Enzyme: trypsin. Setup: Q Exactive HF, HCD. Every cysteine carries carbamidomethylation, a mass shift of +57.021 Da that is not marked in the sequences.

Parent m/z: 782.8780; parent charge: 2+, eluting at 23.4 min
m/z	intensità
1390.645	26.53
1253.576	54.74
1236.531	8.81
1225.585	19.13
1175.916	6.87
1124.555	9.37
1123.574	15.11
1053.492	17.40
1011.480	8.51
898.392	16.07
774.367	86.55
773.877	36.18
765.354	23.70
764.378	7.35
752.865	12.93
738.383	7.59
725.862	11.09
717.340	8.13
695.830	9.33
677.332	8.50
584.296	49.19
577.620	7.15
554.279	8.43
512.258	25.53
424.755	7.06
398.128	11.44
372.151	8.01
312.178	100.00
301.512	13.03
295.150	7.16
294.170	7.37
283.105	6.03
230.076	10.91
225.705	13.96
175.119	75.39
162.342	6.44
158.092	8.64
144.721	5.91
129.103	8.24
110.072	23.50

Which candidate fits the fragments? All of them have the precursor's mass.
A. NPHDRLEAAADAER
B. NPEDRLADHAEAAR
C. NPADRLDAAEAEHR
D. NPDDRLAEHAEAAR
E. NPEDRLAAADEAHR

C, namely NPADRLDAAEAEHR. The matched b and y ions number 5 for A, 5 for B, 14 for C, 5 for D and 9 for E.

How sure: 0.99
Ions assigned:
110.072 Imm-H
158.092 y1-NH3
175.119 y1
294.170 y2-H2O
295.150 y2-NH3
312.178 y2
512.258 y4
554.279 b5
584.296 y10 2+
677.332 y12 2+
695.830 b13 2+
717.340 y13-NH3 2+
725.862 y13 2+
764.378 b7-H2O
765.354 b7-NH3
773.877 precursor-H2O 2+
774.367 precursor-NH3 2+
898.392 y8
1011.480 y9
1053.492 b10
1124.555 b11
1225.585 a12
1236.531 b12-NH3
1253.576 b12
1390.645 b13